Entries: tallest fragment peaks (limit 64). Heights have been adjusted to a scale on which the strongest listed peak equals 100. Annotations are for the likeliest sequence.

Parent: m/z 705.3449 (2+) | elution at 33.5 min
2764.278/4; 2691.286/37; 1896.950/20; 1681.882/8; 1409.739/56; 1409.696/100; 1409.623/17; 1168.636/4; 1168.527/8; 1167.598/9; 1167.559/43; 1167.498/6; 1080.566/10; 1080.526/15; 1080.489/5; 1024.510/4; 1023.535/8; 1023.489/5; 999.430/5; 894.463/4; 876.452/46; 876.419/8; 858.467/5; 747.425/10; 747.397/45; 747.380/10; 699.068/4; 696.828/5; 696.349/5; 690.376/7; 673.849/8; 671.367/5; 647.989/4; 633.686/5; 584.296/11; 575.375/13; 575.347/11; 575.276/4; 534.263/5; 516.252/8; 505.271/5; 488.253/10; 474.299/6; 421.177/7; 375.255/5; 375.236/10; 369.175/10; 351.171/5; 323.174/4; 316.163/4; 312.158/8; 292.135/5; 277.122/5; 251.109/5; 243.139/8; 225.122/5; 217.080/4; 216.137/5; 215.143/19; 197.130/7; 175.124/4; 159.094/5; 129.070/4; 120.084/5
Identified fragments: {"375.236": "y3", "474.299": "y4", "575.347": "y5", "690.376": "y6", "747.397": "y7", "876.452": "y8", "1080.526": "y10", "1167.559": "y11", "584.296": "y11^2+", "534.263": "b5", "575.276": "y11-18^2+", "225.122": "b2-18", "312.158": "b3-18", "369.175": "b4-18", "516.252": "b5-18", "215.143": "a2", "696.349": "precursor-18^2+", "696.828": "precursor-17^2+"}
Likeliest peptide: EISGFEGDTVSLR
Reliability: 99%
Mods: none; Formula: C60H96N16O23; Calculated monoisotopic mass: 1408.6834 Da; Error: -5.8 ppm; Backbone bonds with an ion: 8 of 12; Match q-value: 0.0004; Protein match: CMRF35-like molecule 9 (Cd300lg, Q1ERP8); Position in protein: 24-36; Organism: Mus musculus; Precursor neutral mass: 1408.675 Da; Order not shown by the fragments: E1-I2, G4-F5, S11-R13

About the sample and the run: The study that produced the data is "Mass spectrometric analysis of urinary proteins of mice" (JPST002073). Species sampled: Mus musculus. Sample conditions: material: urine. Cleaved with trypsin. The instrument in this experiment was TripleTOF 5600.